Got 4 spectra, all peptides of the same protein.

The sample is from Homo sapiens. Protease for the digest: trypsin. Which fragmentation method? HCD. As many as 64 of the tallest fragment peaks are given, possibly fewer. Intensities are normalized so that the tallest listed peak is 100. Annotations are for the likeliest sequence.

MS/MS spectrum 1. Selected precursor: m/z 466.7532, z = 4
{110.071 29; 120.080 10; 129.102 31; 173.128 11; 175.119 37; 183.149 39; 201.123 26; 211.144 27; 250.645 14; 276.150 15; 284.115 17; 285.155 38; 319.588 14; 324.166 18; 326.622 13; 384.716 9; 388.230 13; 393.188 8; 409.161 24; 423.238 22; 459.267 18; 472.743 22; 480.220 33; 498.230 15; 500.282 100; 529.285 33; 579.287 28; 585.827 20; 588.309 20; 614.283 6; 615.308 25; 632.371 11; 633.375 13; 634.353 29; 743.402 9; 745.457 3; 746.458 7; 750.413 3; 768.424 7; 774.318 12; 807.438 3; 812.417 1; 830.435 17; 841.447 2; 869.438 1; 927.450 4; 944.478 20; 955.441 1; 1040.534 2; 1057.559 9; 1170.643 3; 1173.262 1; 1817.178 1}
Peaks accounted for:
m/z 175.12: y1
m/z 500.28: y4
m/z 250.65: y4 2+
m/z 615.31: y5
m/z 743.40: y6
m/z 830.44: y7
m/z 944.48: y8
m/z 472.74: y8 2+
m/z 1057.56: y9
m/z 529.29: y9 2+
m/z 1170.64: y10
m/z 585.83: y10 2+
m/z 634.35: y11 2+
m/z 423.24: y11 3+
m/z 324.17: b3
m/z 498.23: b5
m/z 807.44: b8
m/z 927.45: y8-NH3
m/z 1040.53: y9-NH3
m/z 393.19: b4-H2O
m/z 480.22: b5-H2O
m/z 579.29: b6-H2O
m/z 183.15: internal PL-CO
m/z 211.14: internal PL
m/z 110.07: Imm-H
Match: SVHSSVPLLNSKDPIDR (confidence 99%)

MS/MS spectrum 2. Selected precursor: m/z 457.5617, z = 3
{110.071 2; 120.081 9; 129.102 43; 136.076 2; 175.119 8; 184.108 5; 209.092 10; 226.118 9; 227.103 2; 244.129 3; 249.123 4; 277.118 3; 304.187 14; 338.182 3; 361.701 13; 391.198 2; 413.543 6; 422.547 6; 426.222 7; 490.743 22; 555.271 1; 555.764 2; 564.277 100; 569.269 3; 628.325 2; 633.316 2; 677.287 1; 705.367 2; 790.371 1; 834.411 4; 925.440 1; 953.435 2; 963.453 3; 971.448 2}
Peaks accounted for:
m/z 175.12: y1
m/z 338.18: y2
m/z 304.19: y4 2+
m/z 361.70: y5 2+
m/z 426.22: y6 2+
m/z 490.74: y7 2+
m/z 564.28: y8 2+
m/z 628.33: y9 2+
m/z 244.13: b2
m/z 391.20: b3
m/z 705.37: y5-NH3
m/z 834.41: y6-NH3
m/z 963.45: y7-NH3
m/z 555.27: y8-H2O 2+
m/z 555.76: y8-NH3 2+
m/z 226.12: b2-H2O
m/z 227.10: b2-NH3
m/z 249.12: internal FE-CO
m/z 277.12: internal FE
m/z 120.08: Imm-F
m/z 136.08: Imm-Y
Match: DKFEEDRIYR (confidence 99%)

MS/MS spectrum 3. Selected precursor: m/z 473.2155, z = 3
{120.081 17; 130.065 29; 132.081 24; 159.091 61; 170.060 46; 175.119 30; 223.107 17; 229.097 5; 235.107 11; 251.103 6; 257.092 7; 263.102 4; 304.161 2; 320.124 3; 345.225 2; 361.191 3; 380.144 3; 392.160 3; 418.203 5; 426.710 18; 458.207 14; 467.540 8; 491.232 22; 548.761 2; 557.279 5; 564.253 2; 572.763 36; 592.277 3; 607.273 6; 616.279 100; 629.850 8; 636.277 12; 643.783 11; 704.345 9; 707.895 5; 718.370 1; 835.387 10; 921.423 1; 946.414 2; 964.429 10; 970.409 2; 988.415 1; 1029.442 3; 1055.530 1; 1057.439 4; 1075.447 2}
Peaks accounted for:
m/z 175.12: y1
m/z 304.16: y2
m/z 418.20: y3
m/z 361.19: y5 2+
m/z 426.71: y6 2+
m/z 491.23: y7 2+
m/z 572.76: y8 2+
m/z 616.28: y9 2+
m/z 557.28: y4-NH3
m/z 704.35: y5-NH3
m/z 835.39: y6-NH3
m/z 964.43: y7-NH3
m/z 564.25: y8-NH3 2+
m/z 607.27: y9-H2O 2+
m/z 467.54: precursor-NH3 3+
m/z 223.11: internal SY-CO
m/z 251.10: internal SY
m/z 380.14: internal SYE
m/z 120.08: Imm-F
m/z 159.09: Imm-W
Match: WSYEMFRNER (confidence 99%)

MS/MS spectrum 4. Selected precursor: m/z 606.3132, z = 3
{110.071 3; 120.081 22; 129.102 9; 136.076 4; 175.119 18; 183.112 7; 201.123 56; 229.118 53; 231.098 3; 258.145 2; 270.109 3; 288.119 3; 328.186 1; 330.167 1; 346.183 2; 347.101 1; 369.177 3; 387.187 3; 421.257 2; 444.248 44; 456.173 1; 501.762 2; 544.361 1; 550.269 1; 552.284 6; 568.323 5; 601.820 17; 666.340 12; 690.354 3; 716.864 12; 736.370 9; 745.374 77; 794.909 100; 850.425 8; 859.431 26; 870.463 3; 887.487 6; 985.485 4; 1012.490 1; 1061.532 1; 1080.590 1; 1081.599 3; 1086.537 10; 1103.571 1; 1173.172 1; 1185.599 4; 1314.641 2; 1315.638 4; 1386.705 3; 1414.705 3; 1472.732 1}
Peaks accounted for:
m/z 175.12: y1
m/z 421.26: y3
m/z 568.32: y4
m/z 887.49: y6
m/z 444.25: y6 2+
m/z 501.76: y7 2+
m/z 1103.57: y8
m/z 552.28: y8 2+
m/z 601.82: y9 2+
m/z 666.34: y10 2+
m/z 716.86: y11 2+
m/z 745.37: y12 2+
m/z 794.91: y13 2+
m/z 859.43: y14 2+
m/z 229.12: b2
m/z 328.19: b3
m/z 870.46: y6-NH3
m/z 985.49: y7-NH3
m/z 1086.54: y8-NH3
m/z 1185.60: y9-NH3
m/z 1314.64: y10-NH3
m/z 1414.71: y11-H2O
m/z 736.37: y12-H2O 2+
m/z 850.43: y14-H2O 2+
m/z 201.12: a2
m/z 231.10: internal TE
m/z 258.15: internal VGT
m/z 270.11: internal GTE-H2O
m/z 288.12: internal GTE
m/z 330.17: internal TEV
m/z 387.19: internal EVGT
m/z 120.08: Imm-F
m/z 136.08: Imm-Y
Match: VEVGTEVTDYRFFVR (confidence 99%)

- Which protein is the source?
  Acetyl-CoA carboxylase 1 (ACACA, Q13085).